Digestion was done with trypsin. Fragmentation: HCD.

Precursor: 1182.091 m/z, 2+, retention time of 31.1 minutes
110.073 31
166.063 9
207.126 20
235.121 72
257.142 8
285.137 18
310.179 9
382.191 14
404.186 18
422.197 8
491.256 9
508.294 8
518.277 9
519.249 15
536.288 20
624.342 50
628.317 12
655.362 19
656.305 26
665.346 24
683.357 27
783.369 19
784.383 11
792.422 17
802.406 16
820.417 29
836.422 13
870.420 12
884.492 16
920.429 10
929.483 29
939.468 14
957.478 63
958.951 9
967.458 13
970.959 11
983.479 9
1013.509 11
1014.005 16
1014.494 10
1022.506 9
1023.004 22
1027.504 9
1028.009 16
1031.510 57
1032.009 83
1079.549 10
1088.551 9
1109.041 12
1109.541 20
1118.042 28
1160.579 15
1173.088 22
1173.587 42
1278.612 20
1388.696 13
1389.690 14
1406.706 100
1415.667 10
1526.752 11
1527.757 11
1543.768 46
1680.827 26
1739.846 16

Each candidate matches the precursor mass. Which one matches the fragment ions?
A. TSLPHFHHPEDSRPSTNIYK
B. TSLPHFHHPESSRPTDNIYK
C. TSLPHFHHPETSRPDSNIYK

It is C, TSLPHFHHPETSRPDSNIYK.

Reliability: 0.99
Assigned peaks: 1406.706 -> y12, 1032.009 -> y17(2+)+i, 235.121 -> internal PH, 957.478 -> b8, 1031.510 -> y17(2+), 624.342 -> y5, 1543.768 -> y13, 1173.587 -> prec-NH3(2+), 110.073 -> imm H, 820.417 -> b7, 929.483 -> a8, 683.357 -> b6, 1680.827 -> y14, 665.346 -> b6-H2O, 1023.004 -> y17-NH3(2+), 1173.088 -> prec-H2O(2+), 536.288 -> b5, 207.126 -> internal PH-CO, 1109.541 -> b19(2+)+i, 655.362 -> a6, 285.137 -> internal HF, 792.422 -> a7, 802.406 -> b7-H2O, 1028.009 -> b18(2+)+i, 1739.846 -> b15, 519.249 -> internal PHFH, 1389.690 -> y12-NH3, 382.191 -> internal PHF, 939.468 -> b8-H2O, 1388.696 -> y12-H2O, 836.422 -> y7, 1109.041 -> b19(2+), 870.420 -> b15(2+), 970.959 -> b17(2+), 1527.757 -> b13, 1526.752 -> y13-NH3, 1079.549 -> y9, 1027.504 -> b18(2+), 310.179 -> y2, 518.277 -> b5-H2O, 1022.506 -> y17-H2O(2+), 422.197 -> internal HFH, 508.294 -> a5, 257.142 -> internal HF-CO